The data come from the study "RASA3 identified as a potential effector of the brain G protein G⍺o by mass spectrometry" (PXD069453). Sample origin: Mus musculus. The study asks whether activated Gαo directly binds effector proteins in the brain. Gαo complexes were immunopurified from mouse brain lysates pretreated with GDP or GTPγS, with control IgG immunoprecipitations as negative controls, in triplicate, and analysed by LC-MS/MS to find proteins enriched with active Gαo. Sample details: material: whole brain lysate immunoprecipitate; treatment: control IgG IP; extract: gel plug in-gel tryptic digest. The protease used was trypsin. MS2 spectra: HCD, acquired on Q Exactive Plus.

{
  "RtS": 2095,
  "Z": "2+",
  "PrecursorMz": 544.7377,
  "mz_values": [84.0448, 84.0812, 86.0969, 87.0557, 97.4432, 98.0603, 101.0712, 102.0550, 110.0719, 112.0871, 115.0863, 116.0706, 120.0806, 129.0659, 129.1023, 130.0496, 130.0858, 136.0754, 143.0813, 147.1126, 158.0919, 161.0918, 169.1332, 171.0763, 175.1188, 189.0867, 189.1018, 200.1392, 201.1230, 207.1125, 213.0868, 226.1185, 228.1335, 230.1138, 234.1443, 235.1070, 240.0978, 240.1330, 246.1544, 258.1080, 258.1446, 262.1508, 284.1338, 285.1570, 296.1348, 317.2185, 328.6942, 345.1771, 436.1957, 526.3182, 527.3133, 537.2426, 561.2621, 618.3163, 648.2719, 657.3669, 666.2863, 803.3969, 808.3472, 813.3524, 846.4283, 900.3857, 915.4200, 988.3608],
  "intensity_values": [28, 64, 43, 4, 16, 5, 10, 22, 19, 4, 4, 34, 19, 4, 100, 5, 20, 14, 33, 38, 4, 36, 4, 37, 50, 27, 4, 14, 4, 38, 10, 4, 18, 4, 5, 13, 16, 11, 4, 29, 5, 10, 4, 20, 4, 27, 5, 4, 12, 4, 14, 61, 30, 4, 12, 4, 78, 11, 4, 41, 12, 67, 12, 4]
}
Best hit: STSFETC(pam)SR (good, 90%)
Modifications: propionamide on C7
Molecular formula: C43H69N13O18S
Explained intensity: 42%
Cleavages seen: 7 of 8
Measured neutral mass: 1087.461 Da
Explained peaks: immonium E-H2O (84.0448); immonium E (102.0550); immonium R-NH3 (112.0871); immonium F (120.0806); y1-NH3+ (158.0919); a2+ (161.0918); b2-H2O+ (171.0763); y1+ (175.1188); b2+ (189.0867); b3-H2O+ (258.1080); y2+ (262.1508); y3+ (436.1957); y4+ (537.2426); y5-H2O+ (648.2719); y5+ (666.2863); y6+ (813.3524); y7+ (900.3857)